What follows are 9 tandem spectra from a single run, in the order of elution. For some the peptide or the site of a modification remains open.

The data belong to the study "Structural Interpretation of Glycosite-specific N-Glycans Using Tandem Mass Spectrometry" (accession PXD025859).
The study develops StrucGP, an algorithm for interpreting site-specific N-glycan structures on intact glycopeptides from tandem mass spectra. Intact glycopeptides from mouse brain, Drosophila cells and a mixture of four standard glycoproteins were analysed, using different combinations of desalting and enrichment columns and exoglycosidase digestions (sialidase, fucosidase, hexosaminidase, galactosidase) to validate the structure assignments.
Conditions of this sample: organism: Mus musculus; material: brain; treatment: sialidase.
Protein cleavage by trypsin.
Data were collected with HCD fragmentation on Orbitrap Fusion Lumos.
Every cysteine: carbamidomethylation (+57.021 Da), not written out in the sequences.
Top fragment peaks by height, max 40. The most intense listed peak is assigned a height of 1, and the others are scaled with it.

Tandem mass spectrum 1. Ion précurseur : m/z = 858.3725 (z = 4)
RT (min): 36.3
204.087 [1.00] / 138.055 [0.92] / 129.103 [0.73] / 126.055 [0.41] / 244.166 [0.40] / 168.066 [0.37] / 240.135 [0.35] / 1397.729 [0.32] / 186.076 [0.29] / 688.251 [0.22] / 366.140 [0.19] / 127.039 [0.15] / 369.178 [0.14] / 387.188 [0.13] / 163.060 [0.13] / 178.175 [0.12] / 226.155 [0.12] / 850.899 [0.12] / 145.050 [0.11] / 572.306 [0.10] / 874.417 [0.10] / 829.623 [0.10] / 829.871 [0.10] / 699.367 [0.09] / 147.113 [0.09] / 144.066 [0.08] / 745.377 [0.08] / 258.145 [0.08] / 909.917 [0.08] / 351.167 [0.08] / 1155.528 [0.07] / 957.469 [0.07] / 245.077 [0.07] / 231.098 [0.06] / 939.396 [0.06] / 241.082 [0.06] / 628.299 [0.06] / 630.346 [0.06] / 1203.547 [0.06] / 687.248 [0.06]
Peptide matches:
- EESSPVEKEN[+0.9840]LDGLATEM[+15.9949]VVEESSN[+0.9840]SEDCAK	very low
- EESSPVEKEN[+0.9840]LDGLATEM[+15.9949]VVEESSNSEDCAK as its M+1 isotope	very low
Either deamidation, or the instrument picked a heavier isotope.
Neutral mass: 3429.461 Da
Fragment ions (top candidate): 129.103 -> y1-H2O+, 147.113 -> y1+, 231.098 -> a2+, 241.082 -> b2-H2O+, 850.899 -> b16++

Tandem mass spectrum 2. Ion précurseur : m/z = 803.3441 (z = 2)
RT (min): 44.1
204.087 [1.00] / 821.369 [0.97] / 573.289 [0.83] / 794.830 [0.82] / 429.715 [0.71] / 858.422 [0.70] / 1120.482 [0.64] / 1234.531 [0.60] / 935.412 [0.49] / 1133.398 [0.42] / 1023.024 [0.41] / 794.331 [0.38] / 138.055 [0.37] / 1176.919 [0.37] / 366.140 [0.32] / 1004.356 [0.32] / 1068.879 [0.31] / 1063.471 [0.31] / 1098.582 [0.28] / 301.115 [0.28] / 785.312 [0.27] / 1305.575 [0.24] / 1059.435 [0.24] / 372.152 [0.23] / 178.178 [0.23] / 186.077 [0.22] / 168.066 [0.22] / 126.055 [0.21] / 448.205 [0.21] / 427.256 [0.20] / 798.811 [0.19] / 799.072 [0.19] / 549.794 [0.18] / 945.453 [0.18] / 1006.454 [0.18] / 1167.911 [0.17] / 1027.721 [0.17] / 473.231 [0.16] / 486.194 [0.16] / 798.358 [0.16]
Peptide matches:
- GNEANGGANPFEDDAK	very high
Formula: C65H96N20O28 | Theoretical neutral mass: 1604.6703 Da | Bond coverage: 8 of 15 | Neutral mass: 1604.674 Da
Fragment ions: 301.115 -> b3+, 372.152 -> b4+, 448.205 -> y4+, 486.194 -> b5+, 785.312 -> b9+, 794.331 -> parent-H2O++, 794.830 -> parent-NH3++, 821.369 -> y7+, 935.412 -> y8+, 1006.454 -> y9+, 1063.471 -> y10+, 1120.482 -> y11+, 1234.531 -> y12+, 1305.575 -> y13+

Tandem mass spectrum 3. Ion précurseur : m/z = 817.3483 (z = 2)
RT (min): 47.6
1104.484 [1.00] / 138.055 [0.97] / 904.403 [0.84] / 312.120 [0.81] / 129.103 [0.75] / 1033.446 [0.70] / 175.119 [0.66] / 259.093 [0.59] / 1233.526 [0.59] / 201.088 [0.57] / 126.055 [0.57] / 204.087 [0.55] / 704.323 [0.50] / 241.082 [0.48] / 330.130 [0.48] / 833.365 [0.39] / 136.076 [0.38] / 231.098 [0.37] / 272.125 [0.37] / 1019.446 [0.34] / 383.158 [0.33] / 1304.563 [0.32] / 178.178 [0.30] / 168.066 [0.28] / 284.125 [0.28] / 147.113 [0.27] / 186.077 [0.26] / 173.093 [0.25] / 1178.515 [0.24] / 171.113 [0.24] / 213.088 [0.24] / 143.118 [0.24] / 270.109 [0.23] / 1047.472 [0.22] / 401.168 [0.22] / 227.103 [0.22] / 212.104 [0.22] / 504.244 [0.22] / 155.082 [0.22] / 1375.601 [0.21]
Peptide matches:
- EEAAEAEAEAEEAER	very high
Formula: C64H100N18O32 | Theoretical neutral mass: 1632.6751 Da | Bond coverage: 10 of 14 | Neutral mass: 1632.682 Da
Fragment ions: 173.093 -> internal-EA-CO, 175.119 -> y1+, 201.088 -> internal-EA, 231.098 -> a2+, 241.082 -> b2-H2O+, 259.093 -> b2+, 272.125 -> internal-EAA, 312.120 -> b3-H2O+, 330.130 -> b3+, 383.158 -> b4-H2O+, 401.168 -> b4+, 504.244 -> y4+, 704.323 -> y6+, 833.365 -> y7+, 904.403 -> y8+, 1033.446 -> y9+, 1104.484 -> y10+, 1233.526 -> y11+, 1304.563 -> y12+, 1375.601 -> y13+

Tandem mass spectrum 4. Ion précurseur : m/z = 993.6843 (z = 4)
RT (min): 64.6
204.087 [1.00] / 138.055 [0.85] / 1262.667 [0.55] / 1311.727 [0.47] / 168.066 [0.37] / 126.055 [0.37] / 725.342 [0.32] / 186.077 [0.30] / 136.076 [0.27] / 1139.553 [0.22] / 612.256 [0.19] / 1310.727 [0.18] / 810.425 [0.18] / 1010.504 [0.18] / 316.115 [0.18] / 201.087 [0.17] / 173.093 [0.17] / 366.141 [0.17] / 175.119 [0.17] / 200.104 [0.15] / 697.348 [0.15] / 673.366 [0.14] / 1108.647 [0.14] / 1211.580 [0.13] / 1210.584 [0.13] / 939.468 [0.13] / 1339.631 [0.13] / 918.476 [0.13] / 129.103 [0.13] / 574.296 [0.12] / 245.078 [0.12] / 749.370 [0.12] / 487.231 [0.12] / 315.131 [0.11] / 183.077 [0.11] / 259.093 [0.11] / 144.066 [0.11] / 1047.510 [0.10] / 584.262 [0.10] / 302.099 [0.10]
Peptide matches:
- AQDADDESAYAVQ[+0.9840]YRPEAEEYTEQ[+0.9840]AEAEHVEAAQR	very low
- AQDADDESAYAVQYRPEAEEYTEQ[+0.9840]AEAEHVEAAQR as its M+1 isotope	very low
- AQ[+0.9840]DADDESAYAVQYRPEAEEYTEQ[+0.9840]AEAEHVEAAQR	very low
Neutral mass: 3970.708 Da
Fragment ions (top candidate): 136.076 -> immonium Y, 175.119 -> y1+, 183.077 -> b2-NH3+, 200.104 -> b2+, 302.099 -> internal-DAD, 315.131 -> b3+, 574.296 -> y5+, 673.366 -> y6+, 810.425 -> y7+, 939.468 -> y8+, 1010.504 -> y9+, 1139.553 -> y10+, 1210.584 -> y11+, 1211.580 -> y11+ isotope, 1339.631 -> y12+

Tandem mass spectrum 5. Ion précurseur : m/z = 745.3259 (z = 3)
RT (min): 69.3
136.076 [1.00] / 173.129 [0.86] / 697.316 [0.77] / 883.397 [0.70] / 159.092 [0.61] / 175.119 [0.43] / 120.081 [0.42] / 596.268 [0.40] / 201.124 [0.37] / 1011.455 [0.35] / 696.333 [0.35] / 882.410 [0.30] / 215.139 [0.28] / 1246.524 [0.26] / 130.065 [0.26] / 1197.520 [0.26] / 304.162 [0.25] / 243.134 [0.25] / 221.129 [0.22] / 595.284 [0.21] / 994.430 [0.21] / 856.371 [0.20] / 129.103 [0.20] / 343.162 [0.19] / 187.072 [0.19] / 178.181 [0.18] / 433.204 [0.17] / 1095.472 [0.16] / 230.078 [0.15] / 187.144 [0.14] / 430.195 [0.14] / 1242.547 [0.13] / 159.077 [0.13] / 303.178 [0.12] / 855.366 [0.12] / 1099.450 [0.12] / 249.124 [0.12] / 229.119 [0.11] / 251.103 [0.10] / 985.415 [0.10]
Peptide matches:
- TVNDLEDSYGQ[+0.9840]QWTYEQ[+0.9840]R	high
Formula: C96H136N24O38 | Theoretical neutral mass: 2232.9447 Da | Bond coverage: 10 of 17 | Neutral mass: 2232.956 Da
Fragment ions: 136.076 -> immonium Y, 159.077 -> internal-GQ[+0.9840]-CO, 159.092 -> immonium W, 173.129 -> a2+, 175.119 -> y1+, 187.072 -> internal-GQ[+0.9840], 201.124 -> b2+, 215.139 -> internal-LE-CO, 229.119 -> internal-DL, 230.078 -> internal-ND, 243.134 -> internal-LE, 251.103 -> internal-SY, 304.162 -> y2+, 343.162 -> internal-NDL, 430.195 -> b4+, 433.204 -> y3+, 596.268 -> y4+, 697.316 -> y5+, 856.371 -> b8-H2O+, 883.397 -> y6+, 994.430 -> y7-NH3+, 1011.455 -> y7+, 1197.520 -> y9+

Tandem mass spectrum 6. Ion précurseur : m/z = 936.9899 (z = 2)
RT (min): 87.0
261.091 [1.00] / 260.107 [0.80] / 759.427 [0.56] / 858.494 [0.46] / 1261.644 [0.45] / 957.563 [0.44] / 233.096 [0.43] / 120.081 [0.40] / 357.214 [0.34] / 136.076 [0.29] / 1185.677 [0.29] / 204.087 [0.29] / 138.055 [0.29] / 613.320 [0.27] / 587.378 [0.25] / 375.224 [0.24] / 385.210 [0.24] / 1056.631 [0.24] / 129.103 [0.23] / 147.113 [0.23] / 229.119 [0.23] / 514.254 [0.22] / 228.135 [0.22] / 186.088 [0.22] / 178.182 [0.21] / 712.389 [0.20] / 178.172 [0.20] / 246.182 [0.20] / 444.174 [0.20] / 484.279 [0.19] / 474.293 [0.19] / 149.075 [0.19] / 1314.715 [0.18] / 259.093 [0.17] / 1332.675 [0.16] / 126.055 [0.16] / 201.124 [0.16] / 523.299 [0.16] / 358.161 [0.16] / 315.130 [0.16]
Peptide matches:
- MQ[+0.9840]LNAEEVVVGDLVEVK	low
- MQLN[+0.9840]AEEVVVGDLVEVK	very low
- MQIN[+0.9840]AEEVVVGDLVEVK	very low
Neutral mass: 1871.965 Da
Fragment ions (top candidate): 129.103 -> y1-H2O+, 147.113 -> y1+, 186.088 -> internal-NA, 201.124 -> internal-EV-CO, 228.135 -> internal-LN, 229.119 -> internal-EV, 233.096 -> a2+, 246.182 -> y2+, 259.093 -> internal-EE, 261.091 -> b2+, 315.130 -> internal-NAE, 357.214 -> y3-H2O+, 358.161 -> internal-EEV, 375.224 -> y3+, 385.210 -> internal-VGDL, 444.174 -> internal-NAEE, 474.293 -> y4+, 587.378 -> y5+, 759.427 -> y7+, 858.494 -> y8+, 957.563 -> y9+, 1056.631 -> y10+, 1185.677 -> y11+, 1314.715 -> y12+

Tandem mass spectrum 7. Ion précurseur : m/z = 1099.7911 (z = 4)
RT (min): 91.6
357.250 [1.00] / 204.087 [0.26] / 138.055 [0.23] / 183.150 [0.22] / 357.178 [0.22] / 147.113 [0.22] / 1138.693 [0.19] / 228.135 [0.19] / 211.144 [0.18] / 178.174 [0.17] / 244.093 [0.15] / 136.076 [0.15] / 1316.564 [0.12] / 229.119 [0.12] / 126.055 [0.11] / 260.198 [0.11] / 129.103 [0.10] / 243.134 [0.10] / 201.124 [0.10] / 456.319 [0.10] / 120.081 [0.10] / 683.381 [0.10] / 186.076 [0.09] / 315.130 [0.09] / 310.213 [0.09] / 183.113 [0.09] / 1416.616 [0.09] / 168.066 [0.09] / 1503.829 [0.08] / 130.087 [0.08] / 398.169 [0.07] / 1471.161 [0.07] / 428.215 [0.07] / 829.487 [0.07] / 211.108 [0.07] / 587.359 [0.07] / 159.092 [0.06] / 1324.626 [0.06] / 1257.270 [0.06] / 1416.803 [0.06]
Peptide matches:
- LNQ[+0.9840]ATVTSNRPGLFYGQCSEICGSNHSFMPIVLEMVPLK	moderate
- LN[+0.9840]QATVTSNRPGLFYGQCSEICGSNHSFMPIVLEMVPLK	very low
The site of the modification is ambiguous.
Neutral mass: 4395.135 Da
Fragment ions (top candidate): 120.081 -> immonium F, 129.103 -> y1-H2O+, 130.087 -> y1-NH3+, 136.076 -> immonium Y, 147.113 -> y1+, 183.113 -> internal-TV-H2O, 183.150 -> internal-PI-CO, 201.124 -> internal-TV, 211.108 -> b2-NH3+, 211.144 -> internal-PI, 228.135 -> b2+, 243.134 -> internal-EI, 244.093 -> internal-NQ[+0.9840], 260.198 -> y2+, 310.213 -> internal-PIV, 315.130 -> internal-NQ[+0.9840]A, 357.178 -> b3+, 357.250 -> y3+, 428.215 -> b4+, 456.319 -> y4+, 587.359 -> y5+, 683.381 -> internal-PIVLEM, 829.487 -> y7+, 1138.693 -> y10+, 1416.803 -> y12+, 1503.829 -> y13+

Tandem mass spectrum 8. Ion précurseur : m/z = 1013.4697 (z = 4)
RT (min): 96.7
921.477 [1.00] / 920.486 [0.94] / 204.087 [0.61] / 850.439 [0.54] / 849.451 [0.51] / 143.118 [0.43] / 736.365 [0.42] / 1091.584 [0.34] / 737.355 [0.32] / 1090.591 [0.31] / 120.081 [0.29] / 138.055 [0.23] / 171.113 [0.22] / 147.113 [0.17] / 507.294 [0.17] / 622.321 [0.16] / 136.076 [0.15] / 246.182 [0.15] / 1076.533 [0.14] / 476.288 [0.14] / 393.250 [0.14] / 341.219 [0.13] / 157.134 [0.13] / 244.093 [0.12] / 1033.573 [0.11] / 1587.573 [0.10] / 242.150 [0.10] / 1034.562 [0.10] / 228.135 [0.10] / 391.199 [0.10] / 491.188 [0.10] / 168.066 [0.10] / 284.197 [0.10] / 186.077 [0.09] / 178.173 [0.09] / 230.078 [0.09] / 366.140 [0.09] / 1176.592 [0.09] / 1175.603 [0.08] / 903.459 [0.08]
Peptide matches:
- GILGYTEDQVVSCDFN[+0.9840]SNSHSSTFDAGAGIALNDNFVK	very low
- GILGYTEDQVVSCDFNSN[+0.9840]SHSSTFDAGAGIALNDNFVK	very low
- GILGYTEDQVVSCDFNSNSHSSTFDAGAGIALNDNFVK as its M+1 isotope	very low
Neutral mass: 4049.850 Da
Fragment ions (top candidate): 120.081 -> immonium F, 136.076 -> immonium Y, 143.118 -> a2+, 147.113 -> y1+, 171.113 -> b2+, 228.135 -> internal-QV, 230.078 -> internal-ND, 242.150 -> internal-AGI, 244.093 -> internal-DQ, 246.182 -> y2+, 284.197 -> b3+, 341.219 -> b4+, 393.250 -> y3+, 491.188 -> internal-NDNF, 507.294 -> y4+, 622.321 -> y5+, 736.365 -> y6+, 849.451 -> y7+, 903.459 -> y8-NH3+, 920.486 -> y8+, 1033.573 -> y9+, 1076.533 -> b10+, 1090.591 -> y10+, 1175.603 -> b11+

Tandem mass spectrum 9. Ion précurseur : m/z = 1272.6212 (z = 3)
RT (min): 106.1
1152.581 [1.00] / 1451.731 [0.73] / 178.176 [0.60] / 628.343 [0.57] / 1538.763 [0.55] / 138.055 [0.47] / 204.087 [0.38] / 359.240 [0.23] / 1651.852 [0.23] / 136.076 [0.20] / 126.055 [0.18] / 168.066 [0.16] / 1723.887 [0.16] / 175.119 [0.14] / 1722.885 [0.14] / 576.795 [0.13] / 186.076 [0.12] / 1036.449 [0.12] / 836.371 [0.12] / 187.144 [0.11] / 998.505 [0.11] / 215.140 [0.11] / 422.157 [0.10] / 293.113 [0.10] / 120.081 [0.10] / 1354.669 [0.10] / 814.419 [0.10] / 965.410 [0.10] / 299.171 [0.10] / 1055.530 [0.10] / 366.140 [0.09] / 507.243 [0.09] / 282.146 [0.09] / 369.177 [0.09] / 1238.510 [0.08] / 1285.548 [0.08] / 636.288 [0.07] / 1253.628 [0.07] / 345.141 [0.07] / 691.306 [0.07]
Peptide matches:
- TLYEEAEEASDISQ[+0.9840]QVANLAISPTTPGPSWPGDALR as its M+1 isotope	low
- TLYEEAEEASDISQQ[+0.9840]VANLAISPTTPGPSWPGDALR as its M+1 isotope	low
Neutral mass: 3814.842 Da (M+1 peak)
Fragment ions (top candidate): 136.076 -> immonium Y, 175.119 -> y1+, 187.144 -> a2+, 215.140 -> b2+, 293.113 -> internal-YE, 299.171 -> internal-QVA, 345.141 -> internal-SQ[+0.9840]Q, 359.240 -> y3+, 422.157 -> internal-YEE, 507.243 -> b4+, 576.795 -> y11++, 628.343 -> y6+, 636.288 -> b5+, 814.419 -> y7+, 836.371 -> b7+, 965.410 -> b8+, 998.505 -> y9+, 1036.449 -> b9+, 1055.530 -> y10+, 1152.581 -> y11+, 1238.510 -> b11+, 1253.628 -> y12+, 1354.669 -> y13+, 1451.731 -> y14+, 1538.763 -> y15+, 1651.852 -> y16+, 1722.885 -> y17+, 1723.887 -> y17+ isotope